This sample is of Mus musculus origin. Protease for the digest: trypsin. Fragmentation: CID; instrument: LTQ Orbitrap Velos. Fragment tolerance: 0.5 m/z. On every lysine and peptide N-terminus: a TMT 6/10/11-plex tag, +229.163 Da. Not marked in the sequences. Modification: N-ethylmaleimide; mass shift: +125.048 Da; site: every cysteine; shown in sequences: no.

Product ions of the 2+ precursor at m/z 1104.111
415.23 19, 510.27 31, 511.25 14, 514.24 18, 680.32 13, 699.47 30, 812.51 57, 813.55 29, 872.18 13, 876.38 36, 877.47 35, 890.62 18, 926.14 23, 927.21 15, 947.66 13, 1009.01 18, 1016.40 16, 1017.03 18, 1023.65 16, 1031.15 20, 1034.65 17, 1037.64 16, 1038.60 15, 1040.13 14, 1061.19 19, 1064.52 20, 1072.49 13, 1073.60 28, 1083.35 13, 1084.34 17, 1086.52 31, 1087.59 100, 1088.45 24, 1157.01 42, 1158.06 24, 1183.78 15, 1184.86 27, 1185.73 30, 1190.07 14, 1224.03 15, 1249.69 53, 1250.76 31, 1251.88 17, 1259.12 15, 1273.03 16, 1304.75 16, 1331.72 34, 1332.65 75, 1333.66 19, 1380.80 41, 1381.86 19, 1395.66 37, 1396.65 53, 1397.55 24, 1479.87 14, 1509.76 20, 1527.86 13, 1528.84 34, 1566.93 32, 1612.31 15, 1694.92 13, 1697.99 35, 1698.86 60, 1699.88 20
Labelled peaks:
812.51	b5+
1395.66	y12+
876.38	y8+
1697.99	b13+
1331.72	b9+
1566.93	b12-H2O+
510.27	y4+
699.47	b4+
813.55	b5+ iso1
1037.64	b7+
1023.65	y9+
511.25	y4+ iso1
680.32	y6+
1527.86	b11+
Candidates, best first:
  IINELPQFFPVGLPQHE 90%
Formula: C102[13C]4H160N23[15N]O27; Explained intensity: 24%; Bonds covered: 7 of 16; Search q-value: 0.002; From protein: Replication protein A 14 kDa subunit (Rpa3, Q9CQ71); Taxon: Mus musculus; Neutral mass: 2206.207 Da; Order not shown by the fragments: I1-E4, P6-Q7, P10-V11, G12-L13, P14-E17